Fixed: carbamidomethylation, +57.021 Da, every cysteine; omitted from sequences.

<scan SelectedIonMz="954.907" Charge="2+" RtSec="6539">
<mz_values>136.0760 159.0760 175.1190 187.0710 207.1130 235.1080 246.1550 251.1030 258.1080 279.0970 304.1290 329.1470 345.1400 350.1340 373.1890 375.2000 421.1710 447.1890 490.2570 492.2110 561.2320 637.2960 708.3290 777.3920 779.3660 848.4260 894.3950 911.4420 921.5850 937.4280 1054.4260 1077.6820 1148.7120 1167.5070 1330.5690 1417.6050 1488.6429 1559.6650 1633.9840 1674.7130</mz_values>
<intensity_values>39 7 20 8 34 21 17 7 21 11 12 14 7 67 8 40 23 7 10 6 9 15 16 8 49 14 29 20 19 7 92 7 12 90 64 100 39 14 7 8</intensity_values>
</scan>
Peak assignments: 1417.6050 -> y(12), 1054.4260 -> y(9), 1167.5070 -> y(10), 350.1340 -> b(3), 1330.5690 -> y(11), 779.3660 -> y(7), 375.2000 -> y(3), 1488.6429 -> y(13), 136.0760 -> imm Y, 207.1130 -> a(2), 894.3950 -> y(8), 421.1710 -> b(4), 235.1080 -> b(2), 258.1080 -> DAA internal, 175.1190 -> y(1), 246.1550 -> y(2), 708.3290 -> y(6), 637.2960 -> y(5), 1559.6650 -> y(14), 279.0970 -> YD internal, 561.2320 -> b(6)-H2O, 187.0710 -> DA internal, 1674.7130 -> y(15), 345.1400 -> DAAS internal, 251.1030 -> SY internal, 159.0760 -> AS internal, 492.2110 -> b(5)
Match: AYDAASYLCDAAFDEAR
Probability: 0.99
PTMs: only the fixed ones
Chemical formula: C82H117N21O30S
Theoretical neutral mass: 1907.7996 Da
Bond coverage: 14 of 16
Protein match: Solute carrier family 25 member 3 (Tmpo, A0A8I6AFR4)
Organism: Rattus norvegicus
Precursor neutral mass: 1907.799 Da

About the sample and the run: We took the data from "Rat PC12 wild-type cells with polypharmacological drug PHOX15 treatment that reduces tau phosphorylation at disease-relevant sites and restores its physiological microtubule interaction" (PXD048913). Sample from Rattus norvegicus. Protease for the digest: trypsin. The mass spectrometer used for acquisition was Q Exactive.